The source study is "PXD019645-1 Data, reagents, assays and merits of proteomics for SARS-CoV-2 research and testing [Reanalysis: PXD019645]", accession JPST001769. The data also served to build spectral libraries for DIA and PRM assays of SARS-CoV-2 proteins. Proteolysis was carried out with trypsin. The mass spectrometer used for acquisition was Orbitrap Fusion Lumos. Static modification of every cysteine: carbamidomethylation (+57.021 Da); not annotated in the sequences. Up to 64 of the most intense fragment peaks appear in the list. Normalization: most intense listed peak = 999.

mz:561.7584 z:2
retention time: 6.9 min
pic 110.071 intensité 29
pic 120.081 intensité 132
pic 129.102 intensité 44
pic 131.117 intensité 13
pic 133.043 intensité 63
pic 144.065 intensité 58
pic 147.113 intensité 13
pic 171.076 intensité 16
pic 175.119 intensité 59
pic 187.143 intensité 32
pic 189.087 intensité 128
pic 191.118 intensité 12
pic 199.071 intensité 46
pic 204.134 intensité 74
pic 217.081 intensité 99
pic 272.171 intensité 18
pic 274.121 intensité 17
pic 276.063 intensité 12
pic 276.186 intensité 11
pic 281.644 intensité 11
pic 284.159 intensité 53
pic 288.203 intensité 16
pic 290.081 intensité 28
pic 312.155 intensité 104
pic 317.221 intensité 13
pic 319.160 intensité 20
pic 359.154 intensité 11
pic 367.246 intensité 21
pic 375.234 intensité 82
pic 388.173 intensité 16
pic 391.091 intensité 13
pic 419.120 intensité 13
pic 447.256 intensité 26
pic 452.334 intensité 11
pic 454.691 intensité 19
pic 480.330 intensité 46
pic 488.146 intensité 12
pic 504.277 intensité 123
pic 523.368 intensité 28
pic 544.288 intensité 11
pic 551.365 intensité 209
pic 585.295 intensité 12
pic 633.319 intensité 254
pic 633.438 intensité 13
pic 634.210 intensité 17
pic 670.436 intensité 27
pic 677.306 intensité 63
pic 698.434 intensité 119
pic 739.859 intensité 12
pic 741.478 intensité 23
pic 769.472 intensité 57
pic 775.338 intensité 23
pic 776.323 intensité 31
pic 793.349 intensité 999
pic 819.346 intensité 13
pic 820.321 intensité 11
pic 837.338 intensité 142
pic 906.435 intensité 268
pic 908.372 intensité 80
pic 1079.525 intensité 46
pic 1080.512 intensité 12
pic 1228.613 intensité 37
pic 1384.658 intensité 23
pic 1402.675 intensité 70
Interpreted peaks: 133.04 imm(C(cam)); 175.12 y1; 189.09 a2; 199.07 b2-H2O; 217.08 b2; 274.12 int IC; 288.20 y2; 290.08 int CE; 312.16 b3-H2O; 375.23 y3; 388.17 y6-H2O²⁺; 419.12 int CEE; 504.28 y4; 633.32 y5; 775.34 y6-H2O; 776.32 y6-NH3; 793.35 y6; 906.44 y7
Best candidate: DTICEESLR
Reliability: near certain
Other candidates: n/a
Mods: only the fixed ones
Theoretical neutral mass: 1121.5023 Da
Intensity explained: 58%
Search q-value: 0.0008
Neutral mass: 1121.502 Da
Residues whose order the peaks leave open: D1-T2